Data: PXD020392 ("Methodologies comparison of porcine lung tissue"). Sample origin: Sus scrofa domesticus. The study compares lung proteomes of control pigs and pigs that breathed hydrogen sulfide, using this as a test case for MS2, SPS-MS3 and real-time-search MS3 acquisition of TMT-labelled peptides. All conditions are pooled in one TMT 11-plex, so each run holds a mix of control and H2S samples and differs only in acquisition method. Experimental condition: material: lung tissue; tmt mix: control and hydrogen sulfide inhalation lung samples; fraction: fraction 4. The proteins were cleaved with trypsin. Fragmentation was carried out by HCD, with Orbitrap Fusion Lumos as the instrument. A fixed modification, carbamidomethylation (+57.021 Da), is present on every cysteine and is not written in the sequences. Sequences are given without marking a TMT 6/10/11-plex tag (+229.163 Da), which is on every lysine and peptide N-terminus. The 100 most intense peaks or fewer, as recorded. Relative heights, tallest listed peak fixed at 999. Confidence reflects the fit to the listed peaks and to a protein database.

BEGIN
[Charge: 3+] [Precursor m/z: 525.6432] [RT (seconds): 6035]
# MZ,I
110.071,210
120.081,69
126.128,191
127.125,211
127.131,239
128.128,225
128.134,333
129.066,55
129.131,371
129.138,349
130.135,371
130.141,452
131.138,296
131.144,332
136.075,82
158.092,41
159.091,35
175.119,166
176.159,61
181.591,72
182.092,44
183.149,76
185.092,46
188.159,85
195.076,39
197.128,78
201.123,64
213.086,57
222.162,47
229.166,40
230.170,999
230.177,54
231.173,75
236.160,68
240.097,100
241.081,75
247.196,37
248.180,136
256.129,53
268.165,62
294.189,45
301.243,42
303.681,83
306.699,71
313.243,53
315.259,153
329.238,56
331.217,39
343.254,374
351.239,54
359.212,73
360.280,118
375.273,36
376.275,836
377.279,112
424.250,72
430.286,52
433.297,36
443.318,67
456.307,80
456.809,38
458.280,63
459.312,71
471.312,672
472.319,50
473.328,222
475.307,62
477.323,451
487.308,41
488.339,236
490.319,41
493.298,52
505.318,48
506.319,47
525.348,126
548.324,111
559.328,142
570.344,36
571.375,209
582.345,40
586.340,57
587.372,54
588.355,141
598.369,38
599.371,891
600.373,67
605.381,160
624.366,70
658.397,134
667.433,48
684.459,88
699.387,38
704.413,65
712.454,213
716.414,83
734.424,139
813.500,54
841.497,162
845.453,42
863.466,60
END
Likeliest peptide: LQQLEEQTK
Probability: 0.99
Alternative assignments: none in contention
Chemical formula: C63[13C]8H121N15[15N]2O22 | Intensity explained: 68% | Bond coverage: 8 of 8
Marked peaks:
| m/z | ion |
|---|---|
| 230.170 | whole tag |
| 599.371 | b3 |
| 376.275 | y1 |
| 471.312 | b2 |
| 130.141 | reporter ion |
| 477.323 | y2 |
| 343.254 | b1 |
| 129.131 | reporter ion |
| 130.135 | reporter ion |
| 129.138 | reporter ion |
| 128.134 | reporter ion |
| 131.144 | reporter ion |
| 131.138 | reporter ion |
| 127.131 | reporter ion |
| 128.128 | reporter ion |
| 712.454 | b4 |
| 127.125 | reporter ion |
| 571.375 | a3 |
| 126.128 | reporter ion |
| 841.497 | b5 |
| 605.381 | y3 |
| 315.259 | a1 |
| 588.355 | y3-NH3 |
| 734.424 | y4 |
| 377.279 | y1 13C |
| 684.459 | a4 |
| 716.414 | y4-H2O |
| 231.173 | whole tag 13C |
| 459.312 | y2-H2O |
| 600.373 | b3 13C |
| 443.318 | a2 |
| 863.466 | y5 |
| 587.372 | y3-H2O |
| 813.500 | a5 |
| 472.319 | b2 13C |
| 294.189 | y3-H2O²⁺ |
| 845.453 | y5-H2O |
| 582.345 | b3-NH3 |